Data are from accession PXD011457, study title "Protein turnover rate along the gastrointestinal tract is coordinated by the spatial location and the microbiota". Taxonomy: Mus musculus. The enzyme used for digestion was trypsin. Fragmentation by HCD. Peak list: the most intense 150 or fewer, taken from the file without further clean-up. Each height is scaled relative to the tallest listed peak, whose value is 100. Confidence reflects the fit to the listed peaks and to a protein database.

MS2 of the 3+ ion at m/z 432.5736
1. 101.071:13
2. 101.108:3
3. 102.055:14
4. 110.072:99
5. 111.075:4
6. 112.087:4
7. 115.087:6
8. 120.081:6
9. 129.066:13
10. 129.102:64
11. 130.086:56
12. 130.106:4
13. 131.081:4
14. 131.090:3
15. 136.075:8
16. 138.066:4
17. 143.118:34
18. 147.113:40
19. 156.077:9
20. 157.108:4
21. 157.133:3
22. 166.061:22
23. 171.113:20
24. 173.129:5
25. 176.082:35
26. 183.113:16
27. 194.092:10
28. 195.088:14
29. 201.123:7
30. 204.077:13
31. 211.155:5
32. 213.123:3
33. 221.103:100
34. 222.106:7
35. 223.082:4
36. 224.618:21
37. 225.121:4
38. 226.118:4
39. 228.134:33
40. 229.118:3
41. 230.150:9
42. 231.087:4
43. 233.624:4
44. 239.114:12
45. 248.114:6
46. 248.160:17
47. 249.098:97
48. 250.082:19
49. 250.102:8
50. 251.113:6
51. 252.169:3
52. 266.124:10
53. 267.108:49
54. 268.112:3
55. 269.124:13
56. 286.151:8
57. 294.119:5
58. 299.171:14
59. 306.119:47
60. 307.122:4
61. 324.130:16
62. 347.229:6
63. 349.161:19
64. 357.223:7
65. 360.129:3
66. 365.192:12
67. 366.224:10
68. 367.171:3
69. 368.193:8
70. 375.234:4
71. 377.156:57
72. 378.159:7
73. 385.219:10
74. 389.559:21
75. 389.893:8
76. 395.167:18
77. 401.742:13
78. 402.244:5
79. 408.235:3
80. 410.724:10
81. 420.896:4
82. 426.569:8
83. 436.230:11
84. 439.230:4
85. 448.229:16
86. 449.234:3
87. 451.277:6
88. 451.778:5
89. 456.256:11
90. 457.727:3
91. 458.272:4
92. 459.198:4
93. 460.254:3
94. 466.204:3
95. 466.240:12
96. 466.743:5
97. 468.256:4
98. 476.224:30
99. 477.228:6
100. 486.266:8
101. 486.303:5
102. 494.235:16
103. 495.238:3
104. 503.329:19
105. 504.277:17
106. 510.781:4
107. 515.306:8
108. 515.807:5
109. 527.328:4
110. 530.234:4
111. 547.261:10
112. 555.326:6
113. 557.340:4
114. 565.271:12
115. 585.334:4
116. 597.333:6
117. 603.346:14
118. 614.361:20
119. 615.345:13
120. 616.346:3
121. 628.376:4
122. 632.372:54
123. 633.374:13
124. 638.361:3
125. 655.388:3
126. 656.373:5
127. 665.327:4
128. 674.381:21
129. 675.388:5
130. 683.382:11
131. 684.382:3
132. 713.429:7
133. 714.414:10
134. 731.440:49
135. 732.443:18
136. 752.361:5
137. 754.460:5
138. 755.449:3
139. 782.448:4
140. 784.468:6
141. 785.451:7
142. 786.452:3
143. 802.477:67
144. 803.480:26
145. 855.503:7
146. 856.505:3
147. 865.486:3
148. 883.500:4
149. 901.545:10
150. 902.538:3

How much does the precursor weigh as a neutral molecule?
The neutral mass is 1294.699 Da, from (m/z − 1.00728) × 3.

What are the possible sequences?
EHGAVAVERVTK (99%)

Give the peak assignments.
GA-CO internal (101.071), imm(K) (101.108), a1 (102.055), imm(H) (110.072), imm(H) isotope (111.075), imm(R-NH3) (112.087), GA internal (129.066), y1-H2O (129.102), y1-NH3 (130.086), y1-H2O isotope (130.106), y1-NH3 isotope (131.090), AV-CO internal (143.118), y1 (147.113), AV internal (171.113), VT-CO internal (173.129), VT-H2O internal (183.113), HG internal (195.088), VT internal (201.123), GAV internal (228.134), VE internal (229.118), y2-H2O (230.150), a2 (239.114), y2 (248.160), b2-H2O (249.098), b2-H2O isotope (250.102), y4²⁺ (252.169), HGA internal (266.124), b2 (267.108), b2 isotope (268.112), ER internal (286.151), GAVA internal (299.171), b3-H2O (306.119), b3-H2O isotope (307.122), b3 (324.130), y3 (347.229), RVT internal (357.223), HGAV internal (365.192), y6²⁺ (366.224), a4 (367.171), b4-H2O (377.156), b4-H2O isotope (378.159), VER internal (385.219), y11³⁺ (389.559), y11³⁺ isotope (389.893), b4 (395.167), y7²⁺ (401.742), y7²⁺ isotope (402.244), p-H2O³⁺ (426.569), y8²⁺ (451.277), y8²⁺ isotope (451.778), AVER internal (456.256), b9-H2O²⁺ (466.240), b9-H2O²⁺ isotope (466.743), b5-H2O (476.224), b5-H2O isotope (477.228), ERVT internal (486.266), y4-NH3 (486.303), b5 (494.235), b5 isotope (495.238), y4 (503.329), y10²⁺ (515.306), y10²⁺ isotope (515.807), b6-H2O (547.261), b6 (565.271), y5-H2O (614.361), y5-NH3 (615.345), y5-NH3 isotope (616.346), y5 (632.372), y5 isotope (633.374), y6-H2O (713.429), y6-NH3 (714.414), y6 (731.440), y6 isotope (732.443), y7-H2O (784.468), y7-NH3 (785.451), y7-NH3 isotope (786.452), y7 (802.477), y7 isotope (803.480), y8 (901.545)